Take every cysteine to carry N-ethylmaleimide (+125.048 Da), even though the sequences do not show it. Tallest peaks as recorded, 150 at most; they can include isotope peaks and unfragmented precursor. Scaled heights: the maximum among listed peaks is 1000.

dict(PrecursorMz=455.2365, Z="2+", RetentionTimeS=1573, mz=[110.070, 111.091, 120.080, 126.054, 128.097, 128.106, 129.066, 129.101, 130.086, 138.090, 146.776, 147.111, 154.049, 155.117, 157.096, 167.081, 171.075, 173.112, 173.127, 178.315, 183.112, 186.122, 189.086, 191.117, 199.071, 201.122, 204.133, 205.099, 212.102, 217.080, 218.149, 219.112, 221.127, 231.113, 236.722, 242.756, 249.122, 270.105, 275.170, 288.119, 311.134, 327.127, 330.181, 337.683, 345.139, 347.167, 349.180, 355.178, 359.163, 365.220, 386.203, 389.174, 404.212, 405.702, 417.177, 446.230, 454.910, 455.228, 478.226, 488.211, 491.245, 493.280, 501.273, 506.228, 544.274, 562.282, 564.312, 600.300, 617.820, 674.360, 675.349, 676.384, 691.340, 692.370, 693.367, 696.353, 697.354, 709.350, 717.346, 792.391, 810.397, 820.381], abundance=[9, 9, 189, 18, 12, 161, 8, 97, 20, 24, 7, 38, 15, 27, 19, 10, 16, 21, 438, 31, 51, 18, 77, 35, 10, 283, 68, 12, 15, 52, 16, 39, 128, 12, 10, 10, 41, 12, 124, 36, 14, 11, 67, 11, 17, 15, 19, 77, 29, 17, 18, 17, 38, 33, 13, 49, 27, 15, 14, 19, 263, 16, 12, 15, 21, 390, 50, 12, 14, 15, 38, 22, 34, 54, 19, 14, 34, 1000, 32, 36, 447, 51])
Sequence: VTFASEAGK [very strong]
Modifications: none
Chemical formula: C40H64N10O14
Share of listed intensity explained: 80%
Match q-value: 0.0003
Fragment assignments:
147.111 → y1
204.133 → y2
275.170 → y3
404.212 → y4
491.245 → y5
562.282 → y6
709.350 → y7
355.178 → y7++
810.397 → y8
405.702 → y8++
201.122 → b2
129.101 → y1-H2O
130.086 → y1-NH3
186.122 → y2-H2O
386.203 → y4-H2O
544.274 → y6-H2O
691.340 → y7-H2O
792.391 → y8-H2O
183.112 → b2-H2O
330.181 → b3-H2O
173.127 → a2
446.230 → p-H2O++
129.066 → internal AG
189.086 → internal SE-CO
191.117 → internal FA-CO
199.071 → internal SE-H2O
217.080 → internal SE
219.112 → internal FA
221.127 → internal TF-CO
231.113 → internal TF-H2O
249.122 → internal TF
270.105 → internal ASE-H2O
288.119 → internal ASE
345.139 → internal SEAG
120.080 → imm. F

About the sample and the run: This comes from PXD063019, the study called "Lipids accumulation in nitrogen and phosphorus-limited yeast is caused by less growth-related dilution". Species in the dataset: Yarrowia lipolytica and Rhodotorula toruloides. Recorded for this sample: strain: IFO0880; material: cells; method: label-free data-dependent acquisition, Orbitrap Fusion Lumos. The enzyme used for digestion was trypsin. Fragmentation | HCD.